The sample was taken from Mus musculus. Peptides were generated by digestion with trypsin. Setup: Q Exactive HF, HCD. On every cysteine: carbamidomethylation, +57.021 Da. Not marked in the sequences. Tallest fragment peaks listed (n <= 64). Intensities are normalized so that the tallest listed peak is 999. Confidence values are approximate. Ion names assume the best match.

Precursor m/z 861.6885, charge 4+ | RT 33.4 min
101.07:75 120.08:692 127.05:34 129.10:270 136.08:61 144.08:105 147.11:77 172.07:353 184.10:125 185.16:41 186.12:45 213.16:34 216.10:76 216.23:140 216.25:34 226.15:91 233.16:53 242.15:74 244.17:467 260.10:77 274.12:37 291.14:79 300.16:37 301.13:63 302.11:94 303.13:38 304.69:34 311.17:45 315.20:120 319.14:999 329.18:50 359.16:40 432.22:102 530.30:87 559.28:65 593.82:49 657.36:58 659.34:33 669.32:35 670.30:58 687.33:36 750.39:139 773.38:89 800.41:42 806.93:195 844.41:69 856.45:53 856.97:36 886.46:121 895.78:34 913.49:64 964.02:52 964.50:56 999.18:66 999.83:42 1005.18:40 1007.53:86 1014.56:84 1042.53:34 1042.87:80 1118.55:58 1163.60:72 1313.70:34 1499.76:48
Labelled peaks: 147.11 y1, 244.17 y2, 315.20 y3, 530.30 y5, 659.34 y6, 773.38 y7, 886.46 y8, 1014.56 y9, 1313.70 y11, 657.36 y11++, 1499.76 y13, 750.39 y13++, 806.93 y14++, 913.49 y16++, 964.02 y17++, 1007.53 y18++, 1163.60 y21++, 1042.53 y28+++, 172.07 b2, 319.14 b3, 432.22 b4, 1118.55 b10, 129.10 y1-H2O, 226.15 y2-H2O, 301.13 b3-H2O, 302.11 b3-NH3, 144.08 a2, 291.14 a3, 185.16 int VL-CO, 213.16 int VL, 216.10 int QS, 242.15 int IQ, 300.16 int AK[+100.0160], 311.17 int IQS-H2O, 329.18 int IQS, 359.16 int KDD, 101.07 imm Q, 120.08 imm F, 1042.87 y28+++ isotope
Candidates, best first:
1. NGFIQSLKDDPSQSTNVLGEAK[+100.0160]KLNESQAPK (95%)
Modifications: succinylation on K22
Mass error: +1.0 ppm
Bonds covered: 18 of 30
Organism: Staphylococcus aureus
Precursor neutral mass: 3442.725 Da
Residues the ladder does not order: N1-G2, Q5-D10, P11-Q13, N16-V17, G19-E20, A21-K22, S27-Q28